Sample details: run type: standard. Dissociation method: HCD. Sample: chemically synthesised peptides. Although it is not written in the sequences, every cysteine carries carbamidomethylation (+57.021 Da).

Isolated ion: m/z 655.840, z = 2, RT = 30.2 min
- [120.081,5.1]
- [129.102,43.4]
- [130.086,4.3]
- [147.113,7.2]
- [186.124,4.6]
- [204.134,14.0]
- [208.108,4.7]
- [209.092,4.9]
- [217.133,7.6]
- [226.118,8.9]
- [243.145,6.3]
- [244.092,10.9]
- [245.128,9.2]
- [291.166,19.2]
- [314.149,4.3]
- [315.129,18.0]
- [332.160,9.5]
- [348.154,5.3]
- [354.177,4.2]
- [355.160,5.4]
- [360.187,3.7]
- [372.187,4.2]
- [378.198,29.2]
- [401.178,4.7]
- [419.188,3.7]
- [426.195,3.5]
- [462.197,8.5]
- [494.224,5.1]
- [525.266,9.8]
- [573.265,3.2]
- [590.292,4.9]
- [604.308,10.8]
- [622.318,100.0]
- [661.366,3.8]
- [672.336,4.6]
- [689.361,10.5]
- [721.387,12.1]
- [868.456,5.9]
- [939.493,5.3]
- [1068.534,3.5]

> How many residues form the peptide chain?
The peptide is 12 residues long.

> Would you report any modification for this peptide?
The answer is no.

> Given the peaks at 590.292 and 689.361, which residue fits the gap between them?
The gap equals 99.069 and corresponds to valine (V), which has a residue mass of 99.068.

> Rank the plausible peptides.
KNEAFVPFSSGK - 99%

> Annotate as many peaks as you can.
* 147.113 = y_1 +K
* 204.134 = y_2 +G
* 291.166 = y_3 +S
* 378.198 = y_4 +S
* 525.266 = y_5 +F
* 622.318 = y_6 +P
* 721.387 = y_7 +V
* 868.456 = y_8 +F
* 939.493 = y_9 +A
* 1068.534 = y_10 +E
* 243.145 = b_2 +KN
* 372.187 = b_3 +E
* 590.292 = b_5 +AF
* 689.361 = b_6 +V
* 129.102 = y_1-H2O
* 130.086 = y_1-NH3
* 186.124 = y_2-H2O
* 360.187 = y_4-H2O
* 604.308 = y_6-H2O
* 226.118 = b_2-NH3
* 354.177 = b_3-H2O
* 355.160 = b_3-NH3
* 426.195 = b_4-NH3
* 573.265 = b_5-NH3
* 672.336 = b_6-NH3
* 661.366 = a_6
* 217.133 = int(PF-CO)
* 244.092 = int(NE)
* 245.128 = int(PF)
* 314.149 = int(PFS-H2O)
* 315.129 = int(NEA)
* 332.160 = int(PFS)
* 348.154 = int(EAF)
* 462.197 = int(NEAF)
* 120.081 = imm(F)